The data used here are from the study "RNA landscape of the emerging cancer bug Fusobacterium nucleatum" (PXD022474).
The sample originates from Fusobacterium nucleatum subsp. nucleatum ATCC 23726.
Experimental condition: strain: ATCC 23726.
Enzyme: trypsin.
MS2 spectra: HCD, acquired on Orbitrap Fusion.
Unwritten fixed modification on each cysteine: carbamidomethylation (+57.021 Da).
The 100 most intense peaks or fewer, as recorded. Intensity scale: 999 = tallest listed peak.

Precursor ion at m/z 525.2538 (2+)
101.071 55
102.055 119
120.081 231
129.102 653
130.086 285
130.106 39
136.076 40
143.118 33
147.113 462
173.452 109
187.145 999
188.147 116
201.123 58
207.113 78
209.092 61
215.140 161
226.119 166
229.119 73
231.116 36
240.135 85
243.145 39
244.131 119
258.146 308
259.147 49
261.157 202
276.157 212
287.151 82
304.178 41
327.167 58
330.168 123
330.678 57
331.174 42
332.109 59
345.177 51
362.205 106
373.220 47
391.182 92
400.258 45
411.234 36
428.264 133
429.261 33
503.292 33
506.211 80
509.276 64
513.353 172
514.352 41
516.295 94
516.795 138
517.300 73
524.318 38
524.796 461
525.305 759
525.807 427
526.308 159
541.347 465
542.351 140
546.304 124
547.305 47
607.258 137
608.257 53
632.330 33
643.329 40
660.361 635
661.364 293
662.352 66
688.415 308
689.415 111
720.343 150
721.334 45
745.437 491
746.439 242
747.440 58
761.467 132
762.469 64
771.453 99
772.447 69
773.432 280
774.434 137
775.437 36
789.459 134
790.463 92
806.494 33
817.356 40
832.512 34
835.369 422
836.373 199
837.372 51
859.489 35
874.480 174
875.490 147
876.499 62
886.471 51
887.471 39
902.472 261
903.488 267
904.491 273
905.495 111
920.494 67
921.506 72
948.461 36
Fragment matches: 187.145 -> a2; 129.102 -> y1-H2O; 147.113 -> y1; 835.369 -> y7; 258.146 -> y2-H2O; 130.086 -> y1-NH3; 276.157 -> y2; 836.373 -> y7 isotope; 215.140 -> b2; 720.343 -> y6; 607.258 -> y5; 330.168 -> b3; 102.055 -> imm(E); 188.147 -> a2 isotope; 391.182 -> y3; 506.211 -> y4; 332.109 -> internal-TDD; 608.257 -> y5 isotope; 837.372 -> y7 2nd isotope; 259.147 -> y2-H2O isotope; 331.174 -> b3 isotope; 817.356 -> y7-H2O; 130.106 -> y1-H2O isotope; 948.461 -> y8
Plausible peptides: {"TLDLTDDEK": "99%"}
PTMs: none; Monoisotopic mass: 1048.4924 Da; Explained intensity: 32%; Backbone bonds with an ion: 8 of 8; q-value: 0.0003; Measured neutral mass: 1048.493 Da